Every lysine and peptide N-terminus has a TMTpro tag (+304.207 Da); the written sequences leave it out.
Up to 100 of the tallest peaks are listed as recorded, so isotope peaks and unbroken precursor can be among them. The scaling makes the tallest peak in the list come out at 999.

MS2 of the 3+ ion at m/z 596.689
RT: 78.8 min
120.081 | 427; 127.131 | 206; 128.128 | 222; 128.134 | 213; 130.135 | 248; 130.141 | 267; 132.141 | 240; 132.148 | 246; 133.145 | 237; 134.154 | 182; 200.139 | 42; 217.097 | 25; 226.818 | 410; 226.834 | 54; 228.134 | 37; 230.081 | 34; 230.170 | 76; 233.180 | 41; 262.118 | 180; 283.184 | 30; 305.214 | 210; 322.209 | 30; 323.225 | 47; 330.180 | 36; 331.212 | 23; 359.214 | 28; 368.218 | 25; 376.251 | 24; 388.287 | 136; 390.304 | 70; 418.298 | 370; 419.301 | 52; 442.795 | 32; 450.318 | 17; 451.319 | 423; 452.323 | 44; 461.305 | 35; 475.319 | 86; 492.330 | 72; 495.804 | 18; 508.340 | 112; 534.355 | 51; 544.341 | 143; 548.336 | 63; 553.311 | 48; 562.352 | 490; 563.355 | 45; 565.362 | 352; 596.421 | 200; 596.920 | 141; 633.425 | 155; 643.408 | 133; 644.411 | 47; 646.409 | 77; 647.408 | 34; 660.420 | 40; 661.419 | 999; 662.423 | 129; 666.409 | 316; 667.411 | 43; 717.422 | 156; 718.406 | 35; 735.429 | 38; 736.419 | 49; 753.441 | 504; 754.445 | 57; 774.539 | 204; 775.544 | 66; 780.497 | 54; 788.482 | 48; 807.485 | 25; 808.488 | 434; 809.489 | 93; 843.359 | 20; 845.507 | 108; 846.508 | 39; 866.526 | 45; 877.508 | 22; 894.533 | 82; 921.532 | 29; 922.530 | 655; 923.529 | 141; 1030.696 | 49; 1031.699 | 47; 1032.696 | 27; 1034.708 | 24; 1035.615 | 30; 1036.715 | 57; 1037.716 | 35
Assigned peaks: 661.419 [b4] | 922.530 [b6] | 753.441 [y4] | 562.352 [b3] | 808.488 [b5] | 120.081 [imm F] | 451.319 [y1] | 418.298 [b1] | 565.362 [y2] | 666.409 [y3] | 130.141 [tag reporter] | 130.135 [tag reporter] | 132.148 [tag reporter] | 132.141 [tag reporter] | 133.145 [tag reporter] | 128.128 [tag reporter] | 128.134 [tag reporter] | 305.214 [cleaved tag] | 127.131 [tag reporter] | 134.154 [tag reporter] | 262.118 [int FN] | 633.425 [a4] | 544.341 [b3-H2O] | 923.529 [b6 isotope] | 643.408 [b4-H2O] | 662.423 [b4 isotope] | 809.489 [b5 isotope] | 475.319 [b2] | 894.533 [parent 2+] | 390.304 [a1] | 548.336 [y2-NH3] | 754.445 [y4 isotope] | 780.497 [a5] | 419.301 [b1 isotope] | 534.355 [a3] | 736.419 [y4-NH3] | 644.411 [b4-H2O isotope] | 563.355 [b3 isotope] | 866.526 [y5] | 452.323 [y1 isotope] | 667.411 [y3 isotope] | 200.139 [int NI-CO] | 735.429 [y4-H2O] | 228.134 [int NI] | 283.184 [y2 2+] | 1035.615 [b7] | 368.218 [y4-H2O 2+]
Plausible peptides:
- IGSVFNISTNK | 99%
PTMs: only the fixed ones | Formula: C68[13C]14H136N16[15N]4O23 | Monoisotopic mass: 1787.0438 Da | Matched intensity: 77% | Cleavages seen: 10 of 10 | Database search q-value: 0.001 | Protein: SH3b domain-containing protein (Bd1562, Q6MMR2)

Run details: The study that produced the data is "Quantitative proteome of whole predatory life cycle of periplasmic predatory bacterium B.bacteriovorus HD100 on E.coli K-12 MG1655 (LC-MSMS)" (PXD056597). Species: Bdellovibrio bacteriovorus HD100. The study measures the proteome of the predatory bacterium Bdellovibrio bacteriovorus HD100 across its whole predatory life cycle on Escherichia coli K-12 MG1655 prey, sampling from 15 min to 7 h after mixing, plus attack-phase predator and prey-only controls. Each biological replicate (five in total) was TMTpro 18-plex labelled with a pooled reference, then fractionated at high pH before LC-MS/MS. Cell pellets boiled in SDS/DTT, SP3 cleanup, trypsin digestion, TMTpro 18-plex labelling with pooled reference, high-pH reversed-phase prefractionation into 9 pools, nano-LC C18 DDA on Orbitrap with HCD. The sample: strain: HD100 and K-12 MG1655; material: cell pellet; genotype: wild type; medium: Ca/HEPES buffer. Peptides were produced with trypsin as the protease. For these measurements the instrument was Orbitrap Fusion Lumos.